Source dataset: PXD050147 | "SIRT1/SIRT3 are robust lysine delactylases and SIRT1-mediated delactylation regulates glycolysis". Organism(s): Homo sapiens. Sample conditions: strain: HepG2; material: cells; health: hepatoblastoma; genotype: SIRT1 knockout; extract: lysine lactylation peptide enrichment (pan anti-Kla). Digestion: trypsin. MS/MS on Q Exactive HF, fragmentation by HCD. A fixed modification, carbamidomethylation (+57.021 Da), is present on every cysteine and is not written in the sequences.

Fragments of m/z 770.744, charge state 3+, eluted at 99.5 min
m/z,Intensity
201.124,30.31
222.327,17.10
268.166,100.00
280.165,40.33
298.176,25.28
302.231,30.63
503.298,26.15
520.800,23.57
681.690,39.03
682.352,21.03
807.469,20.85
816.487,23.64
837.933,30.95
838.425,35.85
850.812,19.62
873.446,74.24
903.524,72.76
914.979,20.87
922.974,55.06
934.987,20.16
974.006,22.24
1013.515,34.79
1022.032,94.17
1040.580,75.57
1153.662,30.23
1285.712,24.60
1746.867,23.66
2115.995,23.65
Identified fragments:
b3	268.17
y18^2	1022.03
y8	1040.58
y15^2	873.45
y7	903.52
y16^2	922.97
internal-VPT-H2O	280.17
y18^3	681.69
y18-NH3^2	1013.52
y14^2	837.93
internal-TV	201.12
y9	1153.66
y4	503.30
internal-VPT	298.18
y6	816.49
y8^2	520.80
Best match: PAVPTVASSTDMLHSK[Lactyl]LSQLR
Match confidence: 0.40
Also possible: none found